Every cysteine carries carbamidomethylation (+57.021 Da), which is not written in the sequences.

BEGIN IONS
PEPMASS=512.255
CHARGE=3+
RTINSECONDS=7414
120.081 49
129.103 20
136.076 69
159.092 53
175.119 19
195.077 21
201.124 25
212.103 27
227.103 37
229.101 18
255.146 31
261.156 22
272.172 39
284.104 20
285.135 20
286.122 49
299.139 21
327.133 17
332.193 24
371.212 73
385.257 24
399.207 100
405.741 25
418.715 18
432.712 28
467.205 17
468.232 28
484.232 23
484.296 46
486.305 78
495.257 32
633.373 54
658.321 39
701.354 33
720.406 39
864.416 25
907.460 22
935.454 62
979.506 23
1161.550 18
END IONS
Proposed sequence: [Carbamyl]-DLFHCVSFTLPR - 0.70
Neutral mass: 1533.743 Da
Matched peaks: 486.305 = y4, 633.373 = y5, 120.081 = F immonium, 272.172 = y2, 720.406 = y6, 255.146 = y2-17, 385.257 = y3, 979.506 = y8, 175.119 = y1

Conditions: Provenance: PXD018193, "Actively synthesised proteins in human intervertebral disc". Sample: Homo sapiens. The study examines newly synthesised proteins in human intervertebral disc tissue to compare young (scoliosis surgery) and aged degenerated discs. Nucleus pulposus and annulus fibrosus explants were cultured ex vivo with heavy arginine and lysine so that only newly made proteins carry the label. The sample: material: nucleus pulposus; clinical group: adolescent idiopathic scoliosis (young, non-degenerated); treatment: ex vivo explant culture with heavy arginine and lysine in hypoxia (1% oxygen); time: 7 days; medium: arginine- and lysine-free alpha-MEM with 10% dialysed FBS, Arg6 and Lys4. Protease for the digest: trypsin. Mass spectrometer Orbitrap Fusion Lumos, fragmentation HCD.